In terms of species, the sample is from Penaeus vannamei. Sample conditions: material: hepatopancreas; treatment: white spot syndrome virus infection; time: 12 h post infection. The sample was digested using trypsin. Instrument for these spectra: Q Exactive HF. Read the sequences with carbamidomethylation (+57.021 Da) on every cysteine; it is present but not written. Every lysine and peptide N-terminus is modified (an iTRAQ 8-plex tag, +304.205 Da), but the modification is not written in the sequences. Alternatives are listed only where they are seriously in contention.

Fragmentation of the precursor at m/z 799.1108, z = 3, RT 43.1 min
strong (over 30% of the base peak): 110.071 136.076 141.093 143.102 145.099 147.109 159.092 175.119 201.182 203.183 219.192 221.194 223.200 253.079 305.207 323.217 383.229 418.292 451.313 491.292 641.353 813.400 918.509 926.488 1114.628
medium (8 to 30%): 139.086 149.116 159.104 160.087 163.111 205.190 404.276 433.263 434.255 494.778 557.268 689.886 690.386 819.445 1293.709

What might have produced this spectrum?
EKDWNPVVEVYPVGR
Reliability: 0.99

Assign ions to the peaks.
{"175.119": "y1", "690.386": "y6", "819.445": "y7", "918.509": "y8", "1114.628": "y10", "434.255": "b1", "491.292": "b3++", "641.353": "b5++", "689.886": "b6++", "136.076": "immonium Y", "159.092": "immonium W"}

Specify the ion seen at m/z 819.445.
m/z 819.445, ion y7, the last 7 residues (EVYPVGR), charge 1+.